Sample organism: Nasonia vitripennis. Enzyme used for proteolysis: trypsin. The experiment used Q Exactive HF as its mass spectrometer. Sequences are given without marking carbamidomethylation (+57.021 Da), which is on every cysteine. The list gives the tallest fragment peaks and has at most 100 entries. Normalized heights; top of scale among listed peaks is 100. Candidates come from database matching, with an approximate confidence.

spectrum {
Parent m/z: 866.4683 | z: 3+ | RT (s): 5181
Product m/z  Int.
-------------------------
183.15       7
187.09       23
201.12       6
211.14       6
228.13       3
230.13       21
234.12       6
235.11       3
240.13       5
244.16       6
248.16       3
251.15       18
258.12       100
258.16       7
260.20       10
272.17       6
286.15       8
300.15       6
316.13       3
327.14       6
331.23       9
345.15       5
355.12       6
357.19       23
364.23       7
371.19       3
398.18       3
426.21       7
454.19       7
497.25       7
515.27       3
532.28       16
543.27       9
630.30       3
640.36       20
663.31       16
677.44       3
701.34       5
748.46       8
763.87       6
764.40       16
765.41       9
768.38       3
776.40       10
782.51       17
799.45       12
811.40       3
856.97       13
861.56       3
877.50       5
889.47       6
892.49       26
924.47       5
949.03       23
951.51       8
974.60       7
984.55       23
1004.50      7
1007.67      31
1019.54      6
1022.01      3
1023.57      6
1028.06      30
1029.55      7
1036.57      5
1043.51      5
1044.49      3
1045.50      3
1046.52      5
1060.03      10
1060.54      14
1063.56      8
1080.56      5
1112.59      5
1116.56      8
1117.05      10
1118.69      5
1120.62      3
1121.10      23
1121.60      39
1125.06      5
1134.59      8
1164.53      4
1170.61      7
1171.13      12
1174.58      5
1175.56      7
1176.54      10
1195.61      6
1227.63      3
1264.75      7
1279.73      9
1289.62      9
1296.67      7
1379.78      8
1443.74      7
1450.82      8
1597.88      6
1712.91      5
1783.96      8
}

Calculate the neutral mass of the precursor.
Take the m/z, subtract 1.00728, multiply what remains by 3, and you get 2596.383 Da.

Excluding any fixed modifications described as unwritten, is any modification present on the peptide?
No modifications to list.

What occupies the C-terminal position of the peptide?
K (lysine).

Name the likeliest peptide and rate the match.
AWVWSALADFADEQPKPQLLAIK - strong

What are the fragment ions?
230.13: a2, 258.12: b2, 260.20: y2, 286.15: internal WV, 300.15: internal LAD, 327.14: internal WSA-18, 331.23: y3, 345.15: internal WSA, 357.19: b3, 371.19: internal ALAD, 543.27: b4, 630.30: b5, 677.44: internal PKPQLL, 701.34: b6, 782.51: y7, 799.45: y14^2, 856.97: y15^2, 892.49: y16^2, 949.03: y17^2, 984.55: y18^2, 1007.67: y9, 1019.54: y19-17^2, 1028.06: y19^2, 1112.59: y20-17^2, 1118.69: y10-17, 1121.10: y20^2, 1121.60: y20^2+i, 1125.06: b20-18^2, 1170.61: y21^2, 1264.75: y11, 1379.78: y12, 1450.82: y13, 1597.88: y14, 1712.91: y15, 1783.96: y16

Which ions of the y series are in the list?
y2, y3, y7, y9, y11, y12, y13, y14, y15, y16, y17, y18, y19, y20 and y21.

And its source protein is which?
Ran-specific GTPase-activating protein (100120568, A0A7M7LUZ9), residues 130 to 152.